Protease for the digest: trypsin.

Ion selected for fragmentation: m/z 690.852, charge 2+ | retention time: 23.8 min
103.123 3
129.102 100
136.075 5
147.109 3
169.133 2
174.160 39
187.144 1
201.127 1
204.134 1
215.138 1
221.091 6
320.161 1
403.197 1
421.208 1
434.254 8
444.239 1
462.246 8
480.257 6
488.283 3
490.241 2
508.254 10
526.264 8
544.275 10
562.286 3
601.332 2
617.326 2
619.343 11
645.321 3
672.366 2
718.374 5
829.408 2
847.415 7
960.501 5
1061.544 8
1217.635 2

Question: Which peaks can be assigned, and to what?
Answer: 129.102 -> y1-H2O, 136.075 -> immonium Y, 204.134 -> y2, 221.091 -> b2, 320.161 -> b3, 403.197 -> b4-H2O, 421.208 -> b4, 488.283 -> y5, 617.326 -> y6, 645.321 -> b6-H2O, 718.374 -> y7, 829.408 -> y8-H2O, 847.415 -> y8, 960.501 -> y9, 1061.544 -> y10, 1217.635 -> y12

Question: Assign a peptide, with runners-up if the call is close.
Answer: YGVTLETEGNLGK, probability 99%

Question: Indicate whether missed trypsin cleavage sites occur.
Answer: None were missed.

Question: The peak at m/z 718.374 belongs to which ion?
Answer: m/z 718.374 is identified as y7, representing the last 7 residues (TEGNLGK), charge 1+.

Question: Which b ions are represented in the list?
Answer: b2, b3 and b4.